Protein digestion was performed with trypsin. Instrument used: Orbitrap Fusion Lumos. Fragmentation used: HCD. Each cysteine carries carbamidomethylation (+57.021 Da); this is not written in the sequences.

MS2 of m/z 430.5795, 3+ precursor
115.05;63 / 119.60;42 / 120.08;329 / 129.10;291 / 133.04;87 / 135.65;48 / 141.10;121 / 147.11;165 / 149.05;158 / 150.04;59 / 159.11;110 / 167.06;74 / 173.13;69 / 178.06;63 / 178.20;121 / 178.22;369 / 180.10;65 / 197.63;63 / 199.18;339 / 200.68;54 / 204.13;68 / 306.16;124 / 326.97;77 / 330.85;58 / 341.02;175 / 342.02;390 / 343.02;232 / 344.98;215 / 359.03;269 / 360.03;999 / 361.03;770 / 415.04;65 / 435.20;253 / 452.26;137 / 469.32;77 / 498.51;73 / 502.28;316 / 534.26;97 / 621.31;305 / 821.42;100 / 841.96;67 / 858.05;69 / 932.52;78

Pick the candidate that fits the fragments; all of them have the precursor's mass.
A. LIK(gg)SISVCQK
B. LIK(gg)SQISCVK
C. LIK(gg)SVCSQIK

Option A: LIK(gg)SISVCQK. How many b and y ions match? 6 for A, 3 for B and 3 for C.

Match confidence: very strong
Assigned peaks:
ion	m/z
y1	147.11
y3	435.20
y4	534.26
y5	621.31
y7	821.42
b3	469.32
y1-H2O	129.10
a2	199.18
imm(C(cam))	133.04